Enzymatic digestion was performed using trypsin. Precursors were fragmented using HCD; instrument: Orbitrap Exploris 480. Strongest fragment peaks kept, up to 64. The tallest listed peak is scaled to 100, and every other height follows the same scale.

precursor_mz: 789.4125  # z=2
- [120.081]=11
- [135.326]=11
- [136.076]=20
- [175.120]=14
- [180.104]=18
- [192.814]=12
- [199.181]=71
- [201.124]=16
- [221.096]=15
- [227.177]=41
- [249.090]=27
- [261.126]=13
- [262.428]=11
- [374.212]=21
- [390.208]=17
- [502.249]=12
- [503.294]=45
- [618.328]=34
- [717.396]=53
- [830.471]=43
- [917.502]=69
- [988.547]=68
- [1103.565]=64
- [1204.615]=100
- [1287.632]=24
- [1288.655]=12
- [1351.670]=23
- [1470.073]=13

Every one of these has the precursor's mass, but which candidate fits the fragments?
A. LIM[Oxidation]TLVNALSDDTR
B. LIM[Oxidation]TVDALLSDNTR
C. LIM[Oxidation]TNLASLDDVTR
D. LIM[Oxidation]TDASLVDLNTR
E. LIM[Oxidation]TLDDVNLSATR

It is D, LIM[Oxidation]TDASLVDLNTR. b and y ions that find a matching peak: 6 for A, 7 for B, 6 for C, 13 for D and 6 for E.

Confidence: 0.99
Interpreted peaks: 1204.615 -> y11 | 199.181 -> a2 | 917.502 -> y8 | 988.547 -> y9 | 1103.565 -> y10 | 717.396 -> y6 | 503.294 -> y4 | 830.471 -> y7 | 227.177 -> b2 | 618.328 -> y5 | 249.090 -> internal M[Oxidation]T | 1351.670 -> y12 | 374.212 -> b3 | 390.208 -> y3 | 201.124 -> internal SL | 221.096 -> internal M[Oxidation]T-CO | 175.120 -> y1 | 261.126 -> internal IM[Oxidation]